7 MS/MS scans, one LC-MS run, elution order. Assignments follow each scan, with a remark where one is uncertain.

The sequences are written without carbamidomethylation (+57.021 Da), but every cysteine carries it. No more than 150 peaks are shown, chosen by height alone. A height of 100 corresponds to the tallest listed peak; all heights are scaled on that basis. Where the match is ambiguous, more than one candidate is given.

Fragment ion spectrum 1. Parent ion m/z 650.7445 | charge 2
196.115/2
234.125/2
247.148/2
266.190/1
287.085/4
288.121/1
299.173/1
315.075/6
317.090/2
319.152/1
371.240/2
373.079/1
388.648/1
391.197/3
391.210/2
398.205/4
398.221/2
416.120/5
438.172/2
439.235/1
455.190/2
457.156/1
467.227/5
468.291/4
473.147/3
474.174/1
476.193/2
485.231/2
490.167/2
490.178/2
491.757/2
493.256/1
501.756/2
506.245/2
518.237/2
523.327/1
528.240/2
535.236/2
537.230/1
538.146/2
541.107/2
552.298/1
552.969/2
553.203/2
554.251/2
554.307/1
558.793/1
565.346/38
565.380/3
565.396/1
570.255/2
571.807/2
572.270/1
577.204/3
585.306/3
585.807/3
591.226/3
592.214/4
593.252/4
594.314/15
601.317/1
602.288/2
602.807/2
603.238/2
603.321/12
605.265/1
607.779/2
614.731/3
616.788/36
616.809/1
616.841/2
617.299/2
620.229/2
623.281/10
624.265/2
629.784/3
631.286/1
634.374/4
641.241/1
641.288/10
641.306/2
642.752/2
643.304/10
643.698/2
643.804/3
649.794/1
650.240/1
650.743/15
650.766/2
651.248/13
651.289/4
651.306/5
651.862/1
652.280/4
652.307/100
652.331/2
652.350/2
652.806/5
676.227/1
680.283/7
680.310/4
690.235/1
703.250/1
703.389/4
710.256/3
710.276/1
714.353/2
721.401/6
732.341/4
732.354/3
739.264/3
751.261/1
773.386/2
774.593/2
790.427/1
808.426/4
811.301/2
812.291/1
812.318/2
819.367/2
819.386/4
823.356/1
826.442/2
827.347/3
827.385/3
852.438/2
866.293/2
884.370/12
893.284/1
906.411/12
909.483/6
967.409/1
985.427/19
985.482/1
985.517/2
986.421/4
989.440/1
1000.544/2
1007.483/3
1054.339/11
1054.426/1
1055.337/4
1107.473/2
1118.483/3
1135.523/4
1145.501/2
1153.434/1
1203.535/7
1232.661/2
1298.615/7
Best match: FVY[Phospho]TCNECK
Est. probability: 90%
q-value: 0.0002
Precursor neutral mass: 1299.474 Da
Peak assignments: 247.148 [b2]; 490.178 [b3]; 577.204 [y8^2]; 591.226 [b4]; 650.743 [precursor^2]; 651.248 [precursor^2+i]; 710.256 [y5]; 751.261 [b5]; 811.301 [y6]; 1054.339 [y7]; 1055.337 [y7+i]

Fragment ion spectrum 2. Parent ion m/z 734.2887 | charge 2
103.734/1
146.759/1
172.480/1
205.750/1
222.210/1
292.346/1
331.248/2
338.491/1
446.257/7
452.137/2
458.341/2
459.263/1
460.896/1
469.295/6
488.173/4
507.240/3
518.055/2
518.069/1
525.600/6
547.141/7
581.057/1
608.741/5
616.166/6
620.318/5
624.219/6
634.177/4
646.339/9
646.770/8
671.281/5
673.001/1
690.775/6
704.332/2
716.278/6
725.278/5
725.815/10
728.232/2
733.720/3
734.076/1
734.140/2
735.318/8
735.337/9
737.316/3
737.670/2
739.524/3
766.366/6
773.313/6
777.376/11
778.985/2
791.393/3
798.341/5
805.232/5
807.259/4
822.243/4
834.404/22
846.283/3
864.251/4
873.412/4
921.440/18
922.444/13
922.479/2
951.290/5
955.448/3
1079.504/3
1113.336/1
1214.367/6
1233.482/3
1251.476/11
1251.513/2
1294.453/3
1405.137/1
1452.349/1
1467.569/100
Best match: SEY[Phospho]SSGMEADIAK
Est. probability: 99%
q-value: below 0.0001
Precursor neutral mass: 1466.563 Da
Peak assignments: 446.257 [y4]; 547.141 [b4]; 616.166 [b5-18]; 634.177 [b5]; 646.339 [y6]; 690.775 [y12^2]; 725.278 [precursor-18^2]; 777.376 [y7]; 822.243 [b7]; 834.404 [y8]; 921.440 [y9]; 922.444 [y9+i]; 951.290 [b8]; 1233.482 [y11-18]; 1251.513 [y11]; 1467.569 [precursor]

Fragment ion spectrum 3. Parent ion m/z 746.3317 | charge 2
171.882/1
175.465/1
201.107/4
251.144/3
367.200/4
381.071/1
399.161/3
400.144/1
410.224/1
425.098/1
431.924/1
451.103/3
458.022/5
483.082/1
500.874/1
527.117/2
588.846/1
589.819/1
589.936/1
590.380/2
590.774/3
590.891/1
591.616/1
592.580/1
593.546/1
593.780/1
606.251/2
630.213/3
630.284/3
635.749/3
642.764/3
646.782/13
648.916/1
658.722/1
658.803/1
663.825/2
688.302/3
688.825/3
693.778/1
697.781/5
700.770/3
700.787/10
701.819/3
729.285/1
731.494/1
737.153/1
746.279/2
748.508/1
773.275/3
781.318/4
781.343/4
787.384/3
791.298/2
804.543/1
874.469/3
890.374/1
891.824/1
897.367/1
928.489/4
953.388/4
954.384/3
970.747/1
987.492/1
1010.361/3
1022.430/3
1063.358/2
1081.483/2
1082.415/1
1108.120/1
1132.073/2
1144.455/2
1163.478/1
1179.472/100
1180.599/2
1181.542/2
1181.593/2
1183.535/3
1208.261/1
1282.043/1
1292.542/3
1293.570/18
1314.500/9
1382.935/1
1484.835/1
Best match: AQIPEGDYLSY[Phospho]R
Est. probability: 45%
Close rivals: AQIPEGDY[Phospho]LSYR 40%
Positional isomers that this scan does not fully resolve.
Precursor neutral mass: 1490.649 Da
Peak assignments (top candidate): 646.782 [y10^2]; 701.819 [y11-18^2]; 781.318 [y5]; 953.388 [y7]; 954.384 [y7+i]; 987.492 [b9]; 1082.415 [y8]; 1179.472 [y9]; 1292.542 [y10]

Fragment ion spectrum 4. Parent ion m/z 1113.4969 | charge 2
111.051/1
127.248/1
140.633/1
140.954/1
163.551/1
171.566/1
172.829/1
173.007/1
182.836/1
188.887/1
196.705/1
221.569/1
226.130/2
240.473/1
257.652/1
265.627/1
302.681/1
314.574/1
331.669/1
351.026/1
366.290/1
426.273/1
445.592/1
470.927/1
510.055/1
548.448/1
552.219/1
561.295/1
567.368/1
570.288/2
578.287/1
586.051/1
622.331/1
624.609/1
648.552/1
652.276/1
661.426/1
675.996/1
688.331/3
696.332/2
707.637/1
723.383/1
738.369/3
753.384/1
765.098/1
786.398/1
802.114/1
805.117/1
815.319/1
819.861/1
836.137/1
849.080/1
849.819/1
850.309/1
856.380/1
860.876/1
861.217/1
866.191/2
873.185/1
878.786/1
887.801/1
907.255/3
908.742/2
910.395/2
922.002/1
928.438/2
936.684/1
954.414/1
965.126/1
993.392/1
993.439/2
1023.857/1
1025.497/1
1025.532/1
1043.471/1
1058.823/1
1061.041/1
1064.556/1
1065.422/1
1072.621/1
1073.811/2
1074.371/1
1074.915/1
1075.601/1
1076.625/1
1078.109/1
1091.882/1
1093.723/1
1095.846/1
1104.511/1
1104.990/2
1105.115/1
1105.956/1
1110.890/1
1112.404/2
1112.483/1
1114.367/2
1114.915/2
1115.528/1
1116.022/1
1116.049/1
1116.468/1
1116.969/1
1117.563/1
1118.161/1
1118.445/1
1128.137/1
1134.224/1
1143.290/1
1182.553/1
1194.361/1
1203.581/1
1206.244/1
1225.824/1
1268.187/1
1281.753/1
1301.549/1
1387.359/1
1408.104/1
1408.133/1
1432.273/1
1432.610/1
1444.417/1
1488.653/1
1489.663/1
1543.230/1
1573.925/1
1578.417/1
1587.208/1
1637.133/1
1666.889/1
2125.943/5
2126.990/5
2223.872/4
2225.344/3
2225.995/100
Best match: LEEPTPAPSTSYS[Phospho]PQADSLR
Est. probability: 30%
Close rivals: LEEPTPAPSTSY[Phospho]SPQADSLR 10%; LEEPTPAPSTS[Phospho]YSPQADSLR 5%
Positional isomers that this scan does not fully resolve.
Precursor neutral mass: 2224.979 Da
Peak assignments (top candidate): 561.295 [y5]; 570.288 [b5]; 738.369 [b7]; 786.398 [y7]; 819.861 [y15-18^2]; 1104.511 [precursor-18^2]; 1104.990 [precursor-17^2]; 1116.468 [y9]; 1488.653 [y13]; 1489.663 [y13+i]; 2225.995 [precursor]

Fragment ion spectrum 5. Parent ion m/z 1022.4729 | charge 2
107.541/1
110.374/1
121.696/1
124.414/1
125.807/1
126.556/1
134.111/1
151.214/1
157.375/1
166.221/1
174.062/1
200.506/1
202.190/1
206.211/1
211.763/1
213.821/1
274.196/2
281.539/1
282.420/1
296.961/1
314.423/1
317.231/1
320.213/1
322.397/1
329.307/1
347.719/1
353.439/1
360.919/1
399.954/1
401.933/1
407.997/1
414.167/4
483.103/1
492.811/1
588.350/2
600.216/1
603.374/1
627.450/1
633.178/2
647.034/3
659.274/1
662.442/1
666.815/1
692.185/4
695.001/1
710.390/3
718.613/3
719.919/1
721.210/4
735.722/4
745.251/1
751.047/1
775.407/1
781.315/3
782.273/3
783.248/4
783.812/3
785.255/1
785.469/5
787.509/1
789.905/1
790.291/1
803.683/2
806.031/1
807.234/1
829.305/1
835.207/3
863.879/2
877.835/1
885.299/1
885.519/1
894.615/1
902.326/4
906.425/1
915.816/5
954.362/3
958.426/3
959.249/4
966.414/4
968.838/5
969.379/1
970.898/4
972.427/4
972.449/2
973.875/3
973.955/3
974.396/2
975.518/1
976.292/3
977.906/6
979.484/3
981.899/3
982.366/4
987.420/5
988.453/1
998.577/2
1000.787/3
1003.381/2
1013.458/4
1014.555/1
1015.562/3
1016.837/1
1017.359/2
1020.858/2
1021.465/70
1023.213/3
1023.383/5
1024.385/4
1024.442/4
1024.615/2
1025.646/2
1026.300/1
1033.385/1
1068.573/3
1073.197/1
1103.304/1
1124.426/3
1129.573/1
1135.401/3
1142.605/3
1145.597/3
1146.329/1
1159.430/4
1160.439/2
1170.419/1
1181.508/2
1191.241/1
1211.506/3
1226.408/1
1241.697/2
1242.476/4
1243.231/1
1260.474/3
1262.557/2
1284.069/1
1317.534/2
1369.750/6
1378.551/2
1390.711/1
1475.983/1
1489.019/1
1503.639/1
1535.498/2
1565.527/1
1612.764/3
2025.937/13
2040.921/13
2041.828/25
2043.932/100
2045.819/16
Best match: DGTSAY[Phospho]QVQETPVSQVVR
Est. probability: 90%
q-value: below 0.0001
Precursor neutral mass: 2042.931 Da
Peak assignments: 414.167 [b5-18]; 588.350 [y5]; 785.255 [b7-18]; 885.299 [b8-17]; 885.519 [y8]; 902.326 [b8]; 1013.458 [precursor-18^2]; 1014.555 [y9]; 1142.605 [y10]; 1159.430 [b10]; 1160.439 [b10+i]; 1241.697 [y11]; 1242.476 [b11-18]; 1260.474 [b11]; 1369.750 [y12]; 1612.764 [y13]; 2043.932 [precursor]

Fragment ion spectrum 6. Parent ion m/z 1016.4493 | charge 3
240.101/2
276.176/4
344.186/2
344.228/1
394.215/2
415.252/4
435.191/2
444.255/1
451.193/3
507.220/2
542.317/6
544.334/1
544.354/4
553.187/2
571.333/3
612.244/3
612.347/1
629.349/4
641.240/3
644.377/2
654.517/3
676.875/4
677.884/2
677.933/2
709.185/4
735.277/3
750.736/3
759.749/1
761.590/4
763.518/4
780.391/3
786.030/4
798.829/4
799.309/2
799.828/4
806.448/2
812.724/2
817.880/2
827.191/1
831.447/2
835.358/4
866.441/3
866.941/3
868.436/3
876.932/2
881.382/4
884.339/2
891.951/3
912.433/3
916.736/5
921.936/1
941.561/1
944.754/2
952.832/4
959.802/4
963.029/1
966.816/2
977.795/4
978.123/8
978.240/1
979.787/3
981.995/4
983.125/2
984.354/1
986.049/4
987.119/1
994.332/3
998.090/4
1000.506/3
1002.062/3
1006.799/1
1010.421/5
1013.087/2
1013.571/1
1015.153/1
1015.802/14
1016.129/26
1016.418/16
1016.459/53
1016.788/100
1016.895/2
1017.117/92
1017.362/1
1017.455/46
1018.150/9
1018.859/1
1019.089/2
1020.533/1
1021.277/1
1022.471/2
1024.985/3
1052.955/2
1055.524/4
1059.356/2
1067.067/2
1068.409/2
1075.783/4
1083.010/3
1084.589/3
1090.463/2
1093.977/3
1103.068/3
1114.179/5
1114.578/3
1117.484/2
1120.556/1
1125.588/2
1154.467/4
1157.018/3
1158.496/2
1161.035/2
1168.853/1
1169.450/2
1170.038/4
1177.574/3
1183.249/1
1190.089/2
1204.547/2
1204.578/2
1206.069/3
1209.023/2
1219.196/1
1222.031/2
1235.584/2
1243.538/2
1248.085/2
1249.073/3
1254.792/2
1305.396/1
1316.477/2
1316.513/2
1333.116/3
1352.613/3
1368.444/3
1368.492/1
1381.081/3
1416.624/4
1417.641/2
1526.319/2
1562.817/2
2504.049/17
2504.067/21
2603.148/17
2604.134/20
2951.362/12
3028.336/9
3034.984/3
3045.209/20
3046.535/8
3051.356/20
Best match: T[Phospho]NSGISSASGGSTEPTT[Phospho]PDSERPAQALLR
Est. probability: 20%
Close rivals: T[Phospho]NSGISSASGGS[Phospho]TEPTTPDSERPAQALLR 15%; TNS[Phospho]GISSASGGSTEPTT[Phospho]PDSERPAQALLR 10%; T[Phospho]NSGISSASGGSTEPT[Phospho]TPDSERPAQALLR 10%
Positional isomers that this scan does not fully resolve.
Precursor neutral mass: 3046.326 Da
Peak assignments (top candidate): 676.875 [y12^2]; 866.441 [y15^2]; 866.941 [y15^2+i]; 921.936 [y16-18^2]; 1016.459 [precursor^3]; 1016.788 [precursor^3+i]; 1017.117 [precursor^3+2i]; 1017.455 [precursor^3+3i]; 1024.985 [y18^2]; 1068.409 [b12-18]; 1161.035 [y22^2]; 1169.450 [b13-18]; 1204.547 [y23^2]; 1248.085 [y24^2]; 1316.513 [b14]; 1333.116 [y26^2]; 1416.624 [b16-98]

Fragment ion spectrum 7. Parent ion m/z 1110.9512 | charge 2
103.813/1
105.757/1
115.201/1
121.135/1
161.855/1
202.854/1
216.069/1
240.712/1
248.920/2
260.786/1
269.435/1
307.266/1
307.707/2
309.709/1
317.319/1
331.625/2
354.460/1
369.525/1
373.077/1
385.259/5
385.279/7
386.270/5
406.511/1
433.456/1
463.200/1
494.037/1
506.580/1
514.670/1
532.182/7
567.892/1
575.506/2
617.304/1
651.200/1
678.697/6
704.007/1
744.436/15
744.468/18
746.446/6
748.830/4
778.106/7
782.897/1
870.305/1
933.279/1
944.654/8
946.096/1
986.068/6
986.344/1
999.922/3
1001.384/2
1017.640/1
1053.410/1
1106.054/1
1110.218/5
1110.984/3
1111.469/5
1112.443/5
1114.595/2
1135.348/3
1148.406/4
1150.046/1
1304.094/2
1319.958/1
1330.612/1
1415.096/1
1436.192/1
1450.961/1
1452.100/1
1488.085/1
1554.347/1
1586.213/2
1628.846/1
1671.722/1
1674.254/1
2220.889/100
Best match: SEAEDEDDEDY[Phospho]VPYVPLR
Est. probability: 90%
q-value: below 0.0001
Precursor neutral mass: 2219.888 Da
Peak assignments: 385.259 [y3]; 532.182 [b5]; 744.436 [y6]; 1135.348 [b10]; 1330.612 [y10]; 1671.722 [y13-18]

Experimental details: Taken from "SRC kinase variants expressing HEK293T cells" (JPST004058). Sample organism: Homo sapiens. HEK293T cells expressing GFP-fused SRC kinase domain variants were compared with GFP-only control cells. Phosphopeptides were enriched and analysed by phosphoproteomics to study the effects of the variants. Conditions of this sample: strain: HEK293T; material: cell lysate; extract: TiO2 phosphopeptide enrichment. Enzyme: trypsin.